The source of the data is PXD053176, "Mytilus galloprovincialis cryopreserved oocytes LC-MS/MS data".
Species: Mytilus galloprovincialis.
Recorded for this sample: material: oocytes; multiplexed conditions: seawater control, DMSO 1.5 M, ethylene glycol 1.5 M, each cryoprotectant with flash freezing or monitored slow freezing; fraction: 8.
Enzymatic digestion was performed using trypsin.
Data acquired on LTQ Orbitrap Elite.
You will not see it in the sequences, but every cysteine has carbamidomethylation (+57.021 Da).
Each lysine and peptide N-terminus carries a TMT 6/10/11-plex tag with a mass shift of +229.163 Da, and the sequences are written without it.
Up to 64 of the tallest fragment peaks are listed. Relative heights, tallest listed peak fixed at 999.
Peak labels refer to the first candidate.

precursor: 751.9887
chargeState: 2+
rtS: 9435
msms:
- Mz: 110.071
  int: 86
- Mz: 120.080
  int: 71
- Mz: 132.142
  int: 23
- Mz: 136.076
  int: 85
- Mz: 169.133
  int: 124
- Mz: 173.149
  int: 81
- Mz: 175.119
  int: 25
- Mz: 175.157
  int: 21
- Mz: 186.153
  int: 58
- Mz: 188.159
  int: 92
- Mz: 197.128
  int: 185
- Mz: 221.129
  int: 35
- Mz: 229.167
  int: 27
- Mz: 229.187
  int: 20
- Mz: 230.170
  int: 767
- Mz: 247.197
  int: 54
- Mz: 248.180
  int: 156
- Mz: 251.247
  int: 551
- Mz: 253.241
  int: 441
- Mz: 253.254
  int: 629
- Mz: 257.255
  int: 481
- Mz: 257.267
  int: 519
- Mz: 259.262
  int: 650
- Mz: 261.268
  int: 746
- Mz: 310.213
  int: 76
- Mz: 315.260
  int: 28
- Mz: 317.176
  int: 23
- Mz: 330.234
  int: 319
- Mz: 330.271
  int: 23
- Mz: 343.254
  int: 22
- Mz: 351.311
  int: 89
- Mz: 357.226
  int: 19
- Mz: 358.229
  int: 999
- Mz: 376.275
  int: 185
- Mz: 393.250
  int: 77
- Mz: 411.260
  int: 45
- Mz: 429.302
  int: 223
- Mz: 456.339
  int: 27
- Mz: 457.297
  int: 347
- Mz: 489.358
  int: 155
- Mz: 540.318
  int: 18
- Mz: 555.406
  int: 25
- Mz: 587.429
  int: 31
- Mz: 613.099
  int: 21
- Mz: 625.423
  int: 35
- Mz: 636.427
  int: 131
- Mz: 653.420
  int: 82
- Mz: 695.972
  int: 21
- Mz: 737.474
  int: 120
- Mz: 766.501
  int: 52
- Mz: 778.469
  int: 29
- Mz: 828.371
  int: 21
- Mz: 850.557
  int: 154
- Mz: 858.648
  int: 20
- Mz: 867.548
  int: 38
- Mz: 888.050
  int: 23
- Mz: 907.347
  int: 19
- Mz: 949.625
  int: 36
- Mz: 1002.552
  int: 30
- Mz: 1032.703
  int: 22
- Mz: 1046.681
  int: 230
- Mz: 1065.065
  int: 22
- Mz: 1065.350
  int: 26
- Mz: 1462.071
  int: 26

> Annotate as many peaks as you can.
y1 +K	376.28
y2 +L	489.36
y3 +F	636.43
y4 +T	737.47
y5 +L	850.56
y6 +V	949.63
y7 +P	1046.68
b1 +Q	358.23
b2 +V	457.30
b4 +PV	653.42
b5 +L	766.50
b6 +T	867.55
a1	330.23
a2	429.30
a4	625.42
PVL internal	310.21
PVLT internal	411.26
immonium F	120.08
whole tag	230.17

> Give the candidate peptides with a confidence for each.
QVPVLTFLK
Match confidence: high, 99%

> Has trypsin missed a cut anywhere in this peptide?
No, none.

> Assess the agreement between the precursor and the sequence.
Computed m/z 751.9892, giving -0.6 ppm error.